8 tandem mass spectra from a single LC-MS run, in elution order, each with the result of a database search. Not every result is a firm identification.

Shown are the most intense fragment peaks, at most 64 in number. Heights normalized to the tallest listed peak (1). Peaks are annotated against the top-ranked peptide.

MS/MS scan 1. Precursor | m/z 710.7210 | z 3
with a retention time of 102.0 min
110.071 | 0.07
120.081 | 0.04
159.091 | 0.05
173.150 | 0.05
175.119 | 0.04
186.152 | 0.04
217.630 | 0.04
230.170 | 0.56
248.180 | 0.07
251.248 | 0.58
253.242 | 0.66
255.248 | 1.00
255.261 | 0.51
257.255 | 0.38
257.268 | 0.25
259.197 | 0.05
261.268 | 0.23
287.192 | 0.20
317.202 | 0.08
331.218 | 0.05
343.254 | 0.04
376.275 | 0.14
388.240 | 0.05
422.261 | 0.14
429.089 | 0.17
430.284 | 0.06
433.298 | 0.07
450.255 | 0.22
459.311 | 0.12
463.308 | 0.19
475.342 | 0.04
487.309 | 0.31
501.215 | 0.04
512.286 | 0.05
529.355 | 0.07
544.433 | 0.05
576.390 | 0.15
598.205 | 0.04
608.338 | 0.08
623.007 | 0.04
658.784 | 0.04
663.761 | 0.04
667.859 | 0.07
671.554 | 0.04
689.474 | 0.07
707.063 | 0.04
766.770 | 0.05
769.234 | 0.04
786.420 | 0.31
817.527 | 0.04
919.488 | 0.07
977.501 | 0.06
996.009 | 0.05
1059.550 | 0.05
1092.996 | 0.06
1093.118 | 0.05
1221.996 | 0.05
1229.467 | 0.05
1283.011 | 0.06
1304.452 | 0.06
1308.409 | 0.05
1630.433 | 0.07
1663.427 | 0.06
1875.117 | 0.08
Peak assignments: intact tag at 230.170; b6 at 786.420; b3 at 487.309; y2 at 463.308; y3 at 576.390; y1 at 376.275; a3 at 459.311; y4 at 689.474; b1 at 331.218; b2 at 388.240; y6 at 817.527
Best hit: (tmt)-TGVPSDPSNNN(deam)GALISK(tmt)
Reliability: moderate
Close rivals: (tmt)-TGVPSDPSN(deam)NNGALISK(tmt) (very low); (tmt)-TGVPSDPSNN(deam)NGALISK(tmt) (very low)
Protein: Aldehyde dehydrogenase 8 family, member A1 (A0A3Q2C7C0)
Observed mass: 2129.141 Da

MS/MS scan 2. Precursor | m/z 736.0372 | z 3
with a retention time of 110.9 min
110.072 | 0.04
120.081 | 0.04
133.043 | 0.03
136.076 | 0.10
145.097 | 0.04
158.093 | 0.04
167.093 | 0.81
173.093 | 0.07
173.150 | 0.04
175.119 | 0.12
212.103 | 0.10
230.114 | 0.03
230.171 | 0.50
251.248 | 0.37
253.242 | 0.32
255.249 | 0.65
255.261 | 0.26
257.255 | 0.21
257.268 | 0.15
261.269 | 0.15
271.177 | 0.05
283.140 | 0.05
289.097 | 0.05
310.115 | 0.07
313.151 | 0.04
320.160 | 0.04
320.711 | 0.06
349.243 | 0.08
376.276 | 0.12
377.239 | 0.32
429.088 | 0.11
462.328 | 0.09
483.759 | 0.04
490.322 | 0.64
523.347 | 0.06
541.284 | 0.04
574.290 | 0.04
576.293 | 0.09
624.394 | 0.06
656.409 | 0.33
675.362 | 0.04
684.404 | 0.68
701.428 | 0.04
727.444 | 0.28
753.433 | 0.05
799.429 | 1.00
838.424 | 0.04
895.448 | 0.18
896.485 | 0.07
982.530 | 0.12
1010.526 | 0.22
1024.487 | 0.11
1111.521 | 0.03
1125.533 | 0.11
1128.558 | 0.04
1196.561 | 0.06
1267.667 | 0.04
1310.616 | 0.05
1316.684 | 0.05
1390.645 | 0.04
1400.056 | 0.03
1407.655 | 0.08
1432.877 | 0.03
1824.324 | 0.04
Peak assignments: b4 at 799.429; b3 at 684.404; b2 at 490.322; intact tag at 230.171; a3 at 656.409; b1 at 377.239; b6 at 1010.526; y8 at 895.448; y1 at 175.119; a6 at 982.530; y10 at 1125.533; y9 at 1024.487; int(PN) at 212.103; Imm-Y at 136.076; y5 at 576.293; a2 at 462.328; y13 at 1407.655; a1 at 349.243; b5 at 896.485; int(AT) at 173.093; int(H(cam)D) at 310.115; y11 at 1196.561; y12 at 1310.616; y2-NH3 at 271.177; int(PNA) at 283.140; int(GC(cam)A) at 289.097; int(AT-CO) at 145.097; y7 at 838.424; y6 at 675.362; y13-NH3 at 1390.645; int(GYV) at 320.160; Imm-H at 110.072; y1-NH3 at 158.093; Imm-F at 120.081; b7²⁺ at 541.284; Imm-C(cam) at 133.043
Best hit: (tmt)-FLH(cam)DPNATEGYVGC(cam)ALR
Reliability: moderate
Observed mass: 2205.090 Da

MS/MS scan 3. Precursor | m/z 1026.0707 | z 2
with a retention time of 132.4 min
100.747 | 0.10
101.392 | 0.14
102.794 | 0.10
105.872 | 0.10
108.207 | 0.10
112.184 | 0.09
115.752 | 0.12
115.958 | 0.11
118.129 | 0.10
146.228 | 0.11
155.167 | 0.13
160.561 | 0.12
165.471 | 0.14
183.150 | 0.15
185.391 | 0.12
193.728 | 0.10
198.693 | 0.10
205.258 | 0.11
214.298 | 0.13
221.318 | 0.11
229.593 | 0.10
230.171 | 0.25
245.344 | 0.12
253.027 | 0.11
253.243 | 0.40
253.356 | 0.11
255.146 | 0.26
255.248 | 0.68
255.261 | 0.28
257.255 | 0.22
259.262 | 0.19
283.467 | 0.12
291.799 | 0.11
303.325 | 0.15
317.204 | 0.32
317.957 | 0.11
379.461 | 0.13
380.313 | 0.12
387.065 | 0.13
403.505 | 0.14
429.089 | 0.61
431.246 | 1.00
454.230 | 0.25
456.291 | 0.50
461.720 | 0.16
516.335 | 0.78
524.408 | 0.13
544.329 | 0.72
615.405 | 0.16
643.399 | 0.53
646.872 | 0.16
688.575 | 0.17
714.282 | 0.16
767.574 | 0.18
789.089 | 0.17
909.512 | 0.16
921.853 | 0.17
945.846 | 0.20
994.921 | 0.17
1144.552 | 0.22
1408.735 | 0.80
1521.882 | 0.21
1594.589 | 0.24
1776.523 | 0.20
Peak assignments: b2 at 431.246; y14 at 1408.735; a3 at 516.335; b3 at 544.329; b4 at 643.399; y4 at 456.291; b1 at 317.204; y2-NH3 at 255.146; int(PIAGD) at 454.230; intact tag at 230.171; y9 at 909.512; a4 at 615.405
Best hit: (tmt)-SNLVPESSVPIAGDLAPR
Reliability: moderate
Observed mass: 2050.127 Da

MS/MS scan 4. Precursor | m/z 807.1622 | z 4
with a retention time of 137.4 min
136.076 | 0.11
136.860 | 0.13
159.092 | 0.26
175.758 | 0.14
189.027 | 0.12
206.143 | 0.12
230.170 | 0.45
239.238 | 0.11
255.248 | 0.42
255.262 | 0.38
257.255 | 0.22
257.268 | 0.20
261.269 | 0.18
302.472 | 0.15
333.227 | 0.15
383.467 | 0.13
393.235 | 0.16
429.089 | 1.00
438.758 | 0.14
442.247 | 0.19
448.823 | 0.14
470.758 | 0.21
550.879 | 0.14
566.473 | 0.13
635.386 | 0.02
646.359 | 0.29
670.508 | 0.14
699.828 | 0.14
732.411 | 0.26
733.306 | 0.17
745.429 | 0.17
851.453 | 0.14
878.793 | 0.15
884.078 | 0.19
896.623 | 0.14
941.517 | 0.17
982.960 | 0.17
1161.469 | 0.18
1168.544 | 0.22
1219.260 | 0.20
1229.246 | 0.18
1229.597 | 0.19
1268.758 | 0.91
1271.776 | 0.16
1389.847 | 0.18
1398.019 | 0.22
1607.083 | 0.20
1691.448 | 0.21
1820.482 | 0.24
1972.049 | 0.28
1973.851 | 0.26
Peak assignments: b7 at 1268.758; Imm-W at 159.092; y10 at 1168.544; b17²⁺ at 1229.597; b4²⁺ at 448.823; b4 at 896.623; Imm-Y at 136.076
Best hit: (tmt)-K(tmt)PLVQEDMWDLNEADNTTYISQR isolated at M+1
Reliability: very low
Close rivals: (tmt)-K(tmt)PLVQEDMWDLN(deam)EADNTTYISQR (very low)
Deamidation and a 13C precursor both add about 1 Da.
Observed mass: 3224.620 Da (M+1 peak)

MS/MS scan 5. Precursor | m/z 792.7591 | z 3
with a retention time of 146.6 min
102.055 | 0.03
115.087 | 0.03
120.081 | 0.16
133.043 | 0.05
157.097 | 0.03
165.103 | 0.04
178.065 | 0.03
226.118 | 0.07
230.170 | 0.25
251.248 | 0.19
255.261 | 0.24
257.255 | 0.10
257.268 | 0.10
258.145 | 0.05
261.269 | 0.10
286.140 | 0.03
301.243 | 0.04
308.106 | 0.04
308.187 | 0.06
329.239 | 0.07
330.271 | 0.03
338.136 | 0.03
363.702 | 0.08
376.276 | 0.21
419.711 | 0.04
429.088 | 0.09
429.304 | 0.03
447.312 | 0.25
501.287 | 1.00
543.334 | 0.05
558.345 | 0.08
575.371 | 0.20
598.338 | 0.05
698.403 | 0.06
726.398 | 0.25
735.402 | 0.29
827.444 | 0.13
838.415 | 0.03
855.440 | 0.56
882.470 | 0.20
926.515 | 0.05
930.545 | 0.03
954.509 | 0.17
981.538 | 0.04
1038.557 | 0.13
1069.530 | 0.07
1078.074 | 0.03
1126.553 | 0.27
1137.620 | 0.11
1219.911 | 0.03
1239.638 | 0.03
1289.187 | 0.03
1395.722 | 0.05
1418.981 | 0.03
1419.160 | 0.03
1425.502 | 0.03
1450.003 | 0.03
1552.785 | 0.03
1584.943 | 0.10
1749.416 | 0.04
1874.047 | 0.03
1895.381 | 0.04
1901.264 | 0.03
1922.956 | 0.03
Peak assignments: b3 at 501.287; b6 at 855.440; y4 at 735.402; b9 at 1126.553; y2 at 447.312; intact tag at 230.170; b5 at 726.398; y1 at 376.276; y5 at 882.470; y3 at 575.371; b7 at 954.509; Imm-F at 120.081; y7 at 1038.557; a6 at 827.444; y8 at 1137.620; y3-NH3 at 558.345; int(PQ) at 226.118; b8 at 1069.530; b1 at 329.239; a5 at 698.403; b4 at 598.338; a7 at 926.515; b12 at 1395.722; Imm-C(cam) at 133.043; int(FC(cam)) at 308.106; y6 at 981.538; a1 at 301.243; Imm-E at 102.055; y2-H2O at 429.304; b10 at 1239.638; int(N(deam)GI) at 286.140; int(VG) at 157.097; b6-NH3 at 838.415
Best hit: (tmt)-VGDPQEVN(deam)GIVGVFC(cam)QAK(tmt)
Reliability: very high
Backbone bonds with an ion: 16 of 17
Observed mass: 2375.255 Da

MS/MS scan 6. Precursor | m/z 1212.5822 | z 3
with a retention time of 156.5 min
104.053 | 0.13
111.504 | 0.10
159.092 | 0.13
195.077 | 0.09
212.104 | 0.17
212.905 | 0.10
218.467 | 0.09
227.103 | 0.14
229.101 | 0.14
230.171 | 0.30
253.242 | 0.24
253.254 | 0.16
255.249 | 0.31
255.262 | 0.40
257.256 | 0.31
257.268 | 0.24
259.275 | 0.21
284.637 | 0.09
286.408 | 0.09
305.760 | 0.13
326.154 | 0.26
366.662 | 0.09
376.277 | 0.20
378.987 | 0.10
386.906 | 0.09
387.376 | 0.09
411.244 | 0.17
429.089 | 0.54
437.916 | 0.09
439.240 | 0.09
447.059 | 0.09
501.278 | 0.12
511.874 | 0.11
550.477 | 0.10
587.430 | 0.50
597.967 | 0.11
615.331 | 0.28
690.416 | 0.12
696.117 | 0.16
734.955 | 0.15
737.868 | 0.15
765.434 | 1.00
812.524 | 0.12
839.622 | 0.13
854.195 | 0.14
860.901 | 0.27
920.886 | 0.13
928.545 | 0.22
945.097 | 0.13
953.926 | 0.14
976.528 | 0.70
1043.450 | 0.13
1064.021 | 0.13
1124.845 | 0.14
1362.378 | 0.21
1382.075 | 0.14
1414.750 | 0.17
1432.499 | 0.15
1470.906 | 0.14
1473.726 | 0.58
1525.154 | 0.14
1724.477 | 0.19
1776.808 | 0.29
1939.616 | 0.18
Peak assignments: y4 at 765.434; y6 at 976.528; b8 at 1473.726; b1 at 587.430; intact tag at 230.171; b11 at 1776.808; b6²⁺ at 615.331; int(PPM) at 326.154; b4 at 928.545; y1 at 376.277; y10 at 1414.750; Imm-M at 104.053; Imm-W at 159.092; int(PPMI) at 439.240
Best hit: (tmt)-K(tmt)PEDWDEDMDGEWEPPMIPNPEYK(tmt) isolated at M+1
Reliability: high
Backbone bonds with an ion: 9 of 23
Protein: Calreticulin (A0A3Q2G0E5)
Observed mass: 3634.725 Da (M+1 peak)

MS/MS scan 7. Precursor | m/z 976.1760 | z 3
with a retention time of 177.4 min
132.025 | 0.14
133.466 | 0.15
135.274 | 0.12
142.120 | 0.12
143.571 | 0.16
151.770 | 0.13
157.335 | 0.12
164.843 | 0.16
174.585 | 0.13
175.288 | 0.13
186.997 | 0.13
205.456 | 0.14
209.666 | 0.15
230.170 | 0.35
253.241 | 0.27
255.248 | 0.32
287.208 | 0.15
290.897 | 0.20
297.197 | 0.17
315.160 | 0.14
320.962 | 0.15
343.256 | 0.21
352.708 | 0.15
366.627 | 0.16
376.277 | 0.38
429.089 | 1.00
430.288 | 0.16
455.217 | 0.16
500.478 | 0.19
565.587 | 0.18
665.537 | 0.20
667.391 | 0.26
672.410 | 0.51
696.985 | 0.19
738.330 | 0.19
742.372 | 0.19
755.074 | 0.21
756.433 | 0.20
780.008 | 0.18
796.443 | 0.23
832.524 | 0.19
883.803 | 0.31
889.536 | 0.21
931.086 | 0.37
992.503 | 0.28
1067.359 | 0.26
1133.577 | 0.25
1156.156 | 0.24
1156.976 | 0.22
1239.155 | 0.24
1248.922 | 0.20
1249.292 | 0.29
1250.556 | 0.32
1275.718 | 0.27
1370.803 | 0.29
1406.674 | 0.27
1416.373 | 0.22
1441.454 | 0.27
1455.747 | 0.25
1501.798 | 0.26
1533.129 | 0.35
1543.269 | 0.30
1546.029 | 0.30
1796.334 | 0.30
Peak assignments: b4 at 672.410; y1 at 376.277; intact tag at 230.170; y3 at 667.391; y4 at 796.443; b1 at 343.256; b2 at 430.288
Best hit: (tmt)-ISIEMN(deam)GTLEDQLTNLQEYQK(tmt)
Reliability: low
Close rivals: (tmt)-ISIEMNGTLEDQLTN(deam)LQEYQK(tmt) (very low)
Observed mass: 2925.506 Da

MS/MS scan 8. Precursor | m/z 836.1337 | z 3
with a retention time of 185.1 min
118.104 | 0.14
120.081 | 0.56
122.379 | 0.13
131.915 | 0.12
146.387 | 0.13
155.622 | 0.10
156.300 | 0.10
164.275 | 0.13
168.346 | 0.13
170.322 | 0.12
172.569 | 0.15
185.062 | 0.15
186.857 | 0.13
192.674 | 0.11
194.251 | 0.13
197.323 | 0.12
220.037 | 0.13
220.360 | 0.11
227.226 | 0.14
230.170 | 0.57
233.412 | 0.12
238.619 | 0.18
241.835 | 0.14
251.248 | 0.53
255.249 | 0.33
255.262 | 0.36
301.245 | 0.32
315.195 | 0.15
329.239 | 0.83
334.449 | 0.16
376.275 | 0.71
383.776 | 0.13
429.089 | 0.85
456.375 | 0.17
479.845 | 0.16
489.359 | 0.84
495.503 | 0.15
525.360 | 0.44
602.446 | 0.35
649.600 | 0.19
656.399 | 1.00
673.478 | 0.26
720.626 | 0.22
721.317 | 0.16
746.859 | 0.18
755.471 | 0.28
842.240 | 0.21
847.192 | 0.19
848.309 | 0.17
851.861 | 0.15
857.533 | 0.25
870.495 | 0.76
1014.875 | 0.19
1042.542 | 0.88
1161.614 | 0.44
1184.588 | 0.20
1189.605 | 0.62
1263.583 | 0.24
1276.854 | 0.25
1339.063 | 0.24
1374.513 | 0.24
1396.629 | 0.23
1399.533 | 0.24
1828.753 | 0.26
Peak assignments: b4 at 656.399; b8 at 1042.542; y2 at 489.359; b1 at 329.239; b6 at 870.495; y1 at 376.275; b9 at 1189.605; intact tag at 230.170; Imm-F at 120.081; a9 at 1161.614; b3 at 525.360; y3 at 602.446; a1 at 301.245; b5 at 755.471; y4 at 673.478; y6-H2O at 857.533
Best hit: (tmt)-VPVMVDN(deam)GFVLTESDAILK(tmt)
Reliability: high
Backbone bonds with an ion: 11 of 18
Protein: glutathione transferase (A0A3Q2C7C9)
Observed mass: 2505.379 Da

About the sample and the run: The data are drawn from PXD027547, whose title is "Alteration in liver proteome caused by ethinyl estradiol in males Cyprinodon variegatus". The biological source of the sample is Cyprinodon variegatus. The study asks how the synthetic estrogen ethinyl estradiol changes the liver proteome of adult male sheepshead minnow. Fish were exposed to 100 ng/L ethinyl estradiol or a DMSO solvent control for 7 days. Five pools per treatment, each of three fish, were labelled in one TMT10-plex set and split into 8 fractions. Experimental condition: run type: fraction series; material: liver; sex: male; TMT mix: 5 ethinyl estradiol 100 ng/L pools and 5 solvent control (DMSO) pools; time: 7 days exposure. Digestion of the proteins employed trypsin. Instrument = LTQ Orbitrap Elite.